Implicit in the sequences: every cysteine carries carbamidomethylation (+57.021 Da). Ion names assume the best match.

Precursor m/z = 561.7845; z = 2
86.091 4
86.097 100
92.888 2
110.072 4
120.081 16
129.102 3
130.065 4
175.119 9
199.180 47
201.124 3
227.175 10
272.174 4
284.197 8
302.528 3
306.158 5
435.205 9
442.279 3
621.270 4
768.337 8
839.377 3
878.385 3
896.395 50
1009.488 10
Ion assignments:
y1 +R	175.119
y2 +M	306.158
y3 +E	435.205
y5 +AD	621.270
y6 +F	768.337
y7 +A	839.377
y8 +G	896.395
y9 +L	1009.488
b2 +IL	227.175
b3 +G	284.197
y8-H2O	878.385
a2	199.180
L/I immonium	86.097
F immonium	120.081
Peptide matches:
- ILGAFADEMR	99%
Elemental formula: C49H79N13O15S
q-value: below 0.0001
Measured neutral mass: 1121.554 Da
Order taken from the database: A6-D7

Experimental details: The biological material was derived from Microbacterium sp. Recorded for this sample: strain: HG3. Cleavage enzyme: trypsin. MS/MS acquired on Q Exactive HF.